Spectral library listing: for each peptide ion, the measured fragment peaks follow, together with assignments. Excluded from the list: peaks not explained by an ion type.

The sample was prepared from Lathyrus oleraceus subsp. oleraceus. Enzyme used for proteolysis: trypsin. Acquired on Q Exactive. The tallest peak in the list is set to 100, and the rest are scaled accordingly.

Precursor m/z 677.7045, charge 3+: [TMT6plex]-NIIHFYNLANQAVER
mz = 110.072 | height = 69 | ann = immonium H
mz = 120.081 | height = 21 | ann = immonium F
mz = 136.076 | height = 8 | ann = immonium Y
mz = 175.119 | height = 16 | ann = y1
mz = 230.170 | height = 9 | ann = cleaved tag
mz = 243.109 | height = 5 | ann = NQ internal
mz = 278.113 | height = 5 | ann = YN internal
mz = 287.135 | height = 3 | ann = y2-17
mz = 299.171 | height = 3 | ann = NLA internal
mz = 314.145 | height = 8 | ann = ANQ internal
mz = 316.218 | height = 3 | ann = a1
mz = 344.213 | height = 28 | ann = b1
mz = 429.302 | height = 21 | ann = a2
mz = 457.297 | height = 71 | ann = b2
mz = 474.267 | height = 5 | ann = y4
mz = 542.386 | height = 8 | ann = a3
mz = 570.381 | height = 100 | ann = b3
mz = 679.446 | height = 12 | ann = a4
mz = 707.440 | height = 74 | ann = b4
mz = 716.367 | height = 10 | ann = y6
mz = 787.405 | height = 17 | ann = y7
mz = 826.511 | height = 6 | ann = a5
mz = 854.502 | height = 13 | ann = b5
mz = 900.490 | height = 9 | ann = y8
mz = 997.503 | height = 4 | ann = y9-17
mz = 1014.531 | height = 14 | ann = y9
mz = 1017.571 | height = 3 | ann = b6
mz = 1103.621 | height = 4 | ann = a7
mz = 1131.614 | height = 10 | ann = b7
mz = 1177.597 | height = 10 | ann = y10
mz = 1324.655 | height = 4 | ann = y11
Posterior probability: 0.99

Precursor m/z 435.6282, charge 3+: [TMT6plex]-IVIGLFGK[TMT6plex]
mz = 120.081 | height = 100 | ann = immonium F
mz = 230.170 | height = 50 | ann = cleaved tag
mz = 315.259 | height = 24 | ann = a1
mz = 343.254 | height = 58 | ann = b1
mz = 358.264 | height = 3 | ann = y1-18
mz = 376.275 | height = 17 | ann = y1
mz = 414.327 | height = 10 | ann = a2
mz = 433.297 | height = 100 | ann = y2
mz = 442.322 | height = 65 | ann = b2
mz = 527.413 | height = 5 | ann = a3
mz = 555.406 | height = 32 | ann = b3
mz = 580.366 | height = 28 | ann = y3
mz = 612.428 | height = 72 | ann = b4
mz = 697.516 | height = 5 | ann = a5
mz = 725.512 | height = 6 | ann = b5
mz = 750.469 | height = 2 | ann = y5
Posterior probability: 0.99

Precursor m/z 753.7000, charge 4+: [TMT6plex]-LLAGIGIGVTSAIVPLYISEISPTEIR
mz = 136.075 | height = 35 | ann = immonium Y
mz = 175.119 | height = 27 | ann = y1
mz = 183.149 | height = 32 | ann = PL-28 internal
mz = 201.123 | height = 10 | ann = VT internal
mz = 211.144 | height = 40 | ann = PL internal
mz = 230.170 | height = 24 | ann = cleaved tag
mz = 272.161 | height = 10 | ann = SAI internal
mz = 288.203 | height = 35 | ann = y2
mz = 343.254 | height = 22 | ann = b1
mz = 374.208 | height = 37 | ann = PLY internal
mz = 456.339 | height = 28 | ann = b2
mz = 527.375 | height = 26 | ann = b3
mz = 584.397 | height = 89 | ann = b4
mz = 598.319 | height = 10 | ann = y5-17
mz = 615.345 | height = 33 | ann = y5
mz = 669.483 | height = 17 | ann = a5
mz = 697.481 | height = 52 | ann = b5
mz = 702.378 | height = 63 | ann = y6
mz = 815.461 | height = 32 | ann = y7
mz = 867.585 | height = 48 | ann = b7
mz = 924.607 | height = 100 | ann = b8
mz = 944.506 | height = 19 | ann = y8
mz = 1023.675 | height = 30 | ann = b9
mz = 1031.538 | height = 53 | ann = y9
mz = 1106.711 | height = 13 | ann = b10-18
mz = 1124.723 | height = 11 | ann = b10
mz = 1144.621 | height = 14 | ann = y10
mz = 1517.818 | height = 33 | ann = y13
Posterior probability: 0.99

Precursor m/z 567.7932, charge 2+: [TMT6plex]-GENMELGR
mz = 112.087 | height = 15 | ann = immonium R-17
mz = 158.092 | height = 33 | ann = y1-17
mz = 175.119 | height = 64 | ann = y1
mz = 215.114 | height = 20 | ann = y2-17
mz = 230.170 | height = 98 | ann = cleaved tag
mz = 232.140 | height = 10 | ann = y2
mz = 287.192 | height = 9 | ann = b1
mz = 345.225 | height = 45 | ann = y3
mz = 388.240 | height = 12 | ann = a2
mz = 416.234 | height = 28 | ann = b2
mz = 502.283 | height = 21 | ann = a3
mz = 530.277 | height = 82 | ann = b3
mz = 633.323 | height = 33 | ann = a4
mz = 661.318 | height = 54 | ann = b4
mz = 719.351 | height = 19 | ann = y6
mz = 762.366 | height = 38 | ann = a5
mz = 790.361 | height = 74 | ann = b5
mz = 1134.576 | height = 100 | ann = parent
Posterior probability: 0.99

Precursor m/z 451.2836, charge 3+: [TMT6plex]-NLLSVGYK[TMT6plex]
mz = 136.076 | height = 35 | ann = immonium Y
mz = 157.097 | height = 1 | ann = VG internal
mz = 159.113 | height = 10 | ann = SV-28 internal
mz = 187.108 | height = 3 | ann = SV internal
mz = 230.170 | height = 35 | ann = cleaved tag
mz = 316.218 | height = 10 | ann = a1
mz = 344.212 | height = 80 | ann = b1
mz = 359.249 | height = 2 | ann = y1-17
mz = 376.275 | height = 63 | ann = y1
mz = 429.302 | height = 38 | ann = a2
mz = 457.297 | height = 100 | ann = b2
mz = 539.339 | height = 23 | ann = y2
mz = 542.385 | height = 6 | ann = a3
mz = 570.381 | height = 39 | ann = b3
mz = 596.360 | height = 61 | ann = y3
mz = 629.417 | height = 8 | ann = a4
mz = 639.402 | height = 45 | ann = b4-18
mz = 657.412 | height = 34 | ann = b4
mz = 695.428 | height = 3 | ann = y4
mz = 782.459 | height = 4 | ann = y5
Posterior probability: 0.99